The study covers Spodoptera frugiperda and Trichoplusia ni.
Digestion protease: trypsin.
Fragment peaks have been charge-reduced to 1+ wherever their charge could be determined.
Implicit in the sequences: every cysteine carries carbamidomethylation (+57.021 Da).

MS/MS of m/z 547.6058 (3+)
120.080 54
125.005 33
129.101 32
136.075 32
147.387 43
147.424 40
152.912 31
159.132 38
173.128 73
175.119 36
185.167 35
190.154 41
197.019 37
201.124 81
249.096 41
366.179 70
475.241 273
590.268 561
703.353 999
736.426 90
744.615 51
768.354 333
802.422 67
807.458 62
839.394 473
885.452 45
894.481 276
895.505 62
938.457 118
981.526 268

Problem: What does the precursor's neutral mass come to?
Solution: The m/z less the proton mass (1.00728), all multiplied by 3, is 1639.796 Da.

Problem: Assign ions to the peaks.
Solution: 175.12 y1 +R; 475.24 y3 +NW; 590.27 y4 +D; 703.35 y5 +L; 802.42 y6 +V; 366.18 b3 +EHV; 768.35 b7; 839.39 b8 +A; 938.46 b9 +V; 249.10 b2-H2O; 173.13 int SL-CO; 201.12 int SL

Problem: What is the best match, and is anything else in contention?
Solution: EHVSSLDAVLDNWR
Probability correct: 99%

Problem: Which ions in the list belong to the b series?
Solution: b3, b7, b8 and b9.

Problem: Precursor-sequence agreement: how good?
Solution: Calculated m/z: 547.6058; error: +0.1 ppm.

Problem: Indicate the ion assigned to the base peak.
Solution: That's y5 at m/z 703.353, in other words the last 5 residues (LDNWR), charge 1+.

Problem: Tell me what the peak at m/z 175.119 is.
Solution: The m/z 175.119 peak is y1, meaning the last residue (R), charge 1+.